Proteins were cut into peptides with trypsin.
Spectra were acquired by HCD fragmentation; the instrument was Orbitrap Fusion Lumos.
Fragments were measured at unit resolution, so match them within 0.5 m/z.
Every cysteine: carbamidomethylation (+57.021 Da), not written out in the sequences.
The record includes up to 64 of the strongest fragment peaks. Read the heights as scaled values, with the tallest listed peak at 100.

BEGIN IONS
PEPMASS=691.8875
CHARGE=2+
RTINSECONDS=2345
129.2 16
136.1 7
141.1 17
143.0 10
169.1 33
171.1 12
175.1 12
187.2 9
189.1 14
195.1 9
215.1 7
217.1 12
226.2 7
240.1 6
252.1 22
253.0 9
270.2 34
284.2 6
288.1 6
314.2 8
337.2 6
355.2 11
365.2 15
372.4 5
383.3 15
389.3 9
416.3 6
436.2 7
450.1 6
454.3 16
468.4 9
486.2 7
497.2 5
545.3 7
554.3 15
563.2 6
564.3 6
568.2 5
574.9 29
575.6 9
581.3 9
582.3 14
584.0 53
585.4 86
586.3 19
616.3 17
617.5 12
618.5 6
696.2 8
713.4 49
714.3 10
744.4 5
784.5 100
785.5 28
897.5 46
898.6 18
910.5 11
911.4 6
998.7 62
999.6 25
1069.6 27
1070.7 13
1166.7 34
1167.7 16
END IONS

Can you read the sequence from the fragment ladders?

In neutral form, the 2+ precursor at m/z 691.8875 has a mass of 1381.760 Da.

y series, read from the C-terminus, beginning at water plus a proton (19.018):
y1 175.1: +156.1 = R
y2 288.1: +113.0 = L/I
y3 389.3: +101.2 = T
y5 585.4: +196.1 = a gap, perhaps P + V
y6 713.4: +128.0 = K/Q
y7 784.5: +71.1 = A
y8 897.5: +113.0 = L/I
y9 998.7: +101.2 = T
y10 1069.6: +70.9 = A
y11 1166.7: +97.1 = P
MH+ exceeds the last y ion by 216.1, corresponding to a gap, perhaps D + T, or E + S

b-ion ladder, read starting at the N-terminus, from a single proton (1.007):
b2 217.1: +216.1 = a gap, perhaps D + T, or E + S
b3 314.2: +97.1 = P
b5 486.2: +172.0 = a gap, perhaps A + T, or D + G

These steps get as far as [gap 216.1]PATLA(K/Q)[gap 196.1]TLR, leaving the gaps open. Each L may be isoleucine.

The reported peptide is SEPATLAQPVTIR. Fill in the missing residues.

SE accounts for the 216.1 gap (calc. 216.075).
PV accounts for the 196.1 gap (calc. 196.121).
The whole peptide comes to 1381.757 Da, against 1381.760 measured.

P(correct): 0.99
Fragment matches:
175.1,y(1)
189.1,a(2)
217.1,b(2)
270.2,y(2)-H2O
288.1,y(2)
314.2,b(3)
389.3,y(3)
486.2,b(5)
574.9,y(11)-H2O++
581.3,b(6)-H2O
584.0,y(11)++
585.4,y(5)
586.3,y(5) 13C
713.4,y(6)
714.3,y(6) 13C
784.5,y(7)
785.5,y(7) 13C
897.5,y(8)
898.6,y(8) 13C
998.7,y(9)
999.6,y(9) 13C
1069.6,y(10)
1070.7,y(10) 13C
1166.7,y(11)
1167.7,y(11) 13C